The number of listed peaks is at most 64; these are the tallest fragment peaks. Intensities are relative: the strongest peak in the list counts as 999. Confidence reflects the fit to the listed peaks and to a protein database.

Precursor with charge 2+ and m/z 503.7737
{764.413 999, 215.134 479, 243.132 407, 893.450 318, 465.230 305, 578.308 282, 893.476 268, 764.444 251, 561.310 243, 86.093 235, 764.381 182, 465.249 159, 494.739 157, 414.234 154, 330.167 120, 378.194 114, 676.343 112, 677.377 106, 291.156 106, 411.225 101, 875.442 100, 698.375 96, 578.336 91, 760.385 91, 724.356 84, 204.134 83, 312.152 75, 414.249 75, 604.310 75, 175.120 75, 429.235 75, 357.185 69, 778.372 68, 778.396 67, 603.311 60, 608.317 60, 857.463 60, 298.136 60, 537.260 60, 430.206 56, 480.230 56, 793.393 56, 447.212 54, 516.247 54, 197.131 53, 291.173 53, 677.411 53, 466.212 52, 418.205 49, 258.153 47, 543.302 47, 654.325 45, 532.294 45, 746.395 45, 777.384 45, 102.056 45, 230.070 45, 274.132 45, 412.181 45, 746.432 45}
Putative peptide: IESVLSSSGK 99%
Modified residues: none; Elemental formula: C42H75N11O17; Precursor mass error: -1.4 ppm; Intensity explained: 46%; Source protein: Ganglioside GM2 activator (GM2A, P17900); Measured neutral mass: 1005.533 Da; Order not shown by the fragments: G9-K10
Fragment ions: [(764.413, "y8"), (243.132, "b2"), (893.450, "y9"), (465.230, "y5"), (578.308, "y6"), (86.093, "immonium L/I"), (330.167, "b3"), (378.194, "y4"), (677.377, "y7"), (411.225, "b4-H2O"), (875.442, "y9-H2O"), (698.375, "b7-H2O"), (204.134, "y2"), (312.152, "b3-H2O"), (429.235, "b4"), (447.212, "y5-H2O"), (746.395, "y8-H2O")]

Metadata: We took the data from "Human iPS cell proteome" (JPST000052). Origin (species): Homo sapiens. Conditions of this sample: strain: 201B7 (induced pluripotent stem cell line); material: cells. Protein digestion was performed with trypsin. Instrument: TripleTOF 5600.